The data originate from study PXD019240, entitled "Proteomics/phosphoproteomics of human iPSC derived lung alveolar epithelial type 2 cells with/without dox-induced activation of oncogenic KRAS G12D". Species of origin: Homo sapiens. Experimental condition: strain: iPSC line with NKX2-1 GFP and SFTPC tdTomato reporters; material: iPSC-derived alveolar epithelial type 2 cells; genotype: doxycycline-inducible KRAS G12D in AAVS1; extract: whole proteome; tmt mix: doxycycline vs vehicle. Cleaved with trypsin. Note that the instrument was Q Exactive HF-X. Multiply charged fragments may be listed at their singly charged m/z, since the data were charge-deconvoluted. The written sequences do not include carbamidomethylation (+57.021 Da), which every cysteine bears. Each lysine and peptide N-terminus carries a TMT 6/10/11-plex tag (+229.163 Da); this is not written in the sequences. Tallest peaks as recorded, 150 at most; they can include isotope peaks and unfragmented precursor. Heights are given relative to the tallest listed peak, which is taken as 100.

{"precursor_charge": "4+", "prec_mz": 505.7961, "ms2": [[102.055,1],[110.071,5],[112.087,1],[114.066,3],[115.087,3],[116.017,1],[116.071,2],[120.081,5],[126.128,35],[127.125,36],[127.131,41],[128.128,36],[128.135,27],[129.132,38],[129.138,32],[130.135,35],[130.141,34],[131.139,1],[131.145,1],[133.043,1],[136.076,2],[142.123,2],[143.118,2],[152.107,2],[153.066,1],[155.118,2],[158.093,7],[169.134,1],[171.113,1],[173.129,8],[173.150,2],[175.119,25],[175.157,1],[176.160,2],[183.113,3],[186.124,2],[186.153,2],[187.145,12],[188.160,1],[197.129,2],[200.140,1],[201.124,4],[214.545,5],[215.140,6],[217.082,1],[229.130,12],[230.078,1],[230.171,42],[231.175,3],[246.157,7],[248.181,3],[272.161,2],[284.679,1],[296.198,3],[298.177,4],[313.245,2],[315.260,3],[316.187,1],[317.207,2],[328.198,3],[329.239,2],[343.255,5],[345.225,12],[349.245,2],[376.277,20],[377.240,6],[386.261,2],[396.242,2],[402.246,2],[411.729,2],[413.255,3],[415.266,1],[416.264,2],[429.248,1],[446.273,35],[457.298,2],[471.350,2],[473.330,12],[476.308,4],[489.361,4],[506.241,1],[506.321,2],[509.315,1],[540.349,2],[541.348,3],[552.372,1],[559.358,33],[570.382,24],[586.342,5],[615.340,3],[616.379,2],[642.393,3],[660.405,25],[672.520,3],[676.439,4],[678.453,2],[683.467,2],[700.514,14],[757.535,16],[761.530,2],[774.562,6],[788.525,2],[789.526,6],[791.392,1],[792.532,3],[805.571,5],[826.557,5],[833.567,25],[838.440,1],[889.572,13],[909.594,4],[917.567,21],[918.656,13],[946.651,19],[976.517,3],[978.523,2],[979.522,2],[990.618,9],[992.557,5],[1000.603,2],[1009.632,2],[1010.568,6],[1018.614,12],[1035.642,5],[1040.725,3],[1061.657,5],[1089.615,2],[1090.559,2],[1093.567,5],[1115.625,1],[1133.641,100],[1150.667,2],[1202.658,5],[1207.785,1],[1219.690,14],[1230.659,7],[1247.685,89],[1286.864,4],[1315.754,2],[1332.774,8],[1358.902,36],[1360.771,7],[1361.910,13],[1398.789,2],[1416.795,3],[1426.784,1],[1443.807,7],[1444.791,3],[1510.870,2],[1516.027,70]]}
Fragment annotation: 175.119 -> y1, 246.157 -> y2, 345.225 -> y3, 446.273 -> y4, 559.358 -> y5, 660.405 -> y6, 343.255 -> b1, 700.514 -> b2, 757.535 -> b3, 917.567 -> b4, 1018.614 -> b5, 1133.641 -> b6, 1247.685 -> b7, 1360.771 -> b8, 158.093 -> y1-NH3, 229.130 -> y2-NH3, 328.198 -> y3-NH3, 429.248 -> y4-NH3, 541.348 -> y5-H2O, 642.393 -> y6-H2O, 1000.603 -> b5-H2O, 1115.625 -> b6-H2O, 1230.659 -> b7-NH3, 615.340 -> b7-H2O++, 1443.807 -> b9-H2O, 1444.791 -> b9-NH3, 315.260 -> a1, 672.520 -> a2, 889.572 -> a4, 990.618 -> a5, 1219.690 -> a7, 1332.774 -> a8, 143.118 -> internal VA-CO, 171.113 -> internal VA, 173.129 -> internal TV-CO, 183.113 -> internal TV-H2O, 187.145 -> internal LT-CO, 197.129 -> internal LT-H2O, 201.124 -> internal TV, 215.140 -> internal LT, 217.082 -> internal TD, 230.078 -> internal DN, 272.161 -> internal TVA, 298.177 -> internal TLT-H2O, 316.187 -> internal TLT, 112.087 -> immonium R-NH3, 133.043 -> immonium C(cam), 230.171 -> tag ion, 126.128 -> reporter ion, 127.125 -> reporter ion, 127.131 -> reporter ion, 128.128 -> reporter ion, 128.135 -> reporter ion, 129.132 -> reporter ion, 129.138 -> reporter ion, 130.135 -> reporter ion, 130.141 -> reporter ion, 131.139 -> reporter ion, 131.145 -> reporter ion, 231.175 -> tag ion isotope
Peptide: IKGCTDNLTLTVAR 0.99
Modifications: only the fixed ones
Formula: C81[13C]8H156N22[15N]2O26S
Monoisotopic mass: 2019.1552 Da
Bonds covered: 13 of 13
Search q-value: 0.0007
Precursor neutral mass: 2019.155 Da
Order not shown by the fragments: none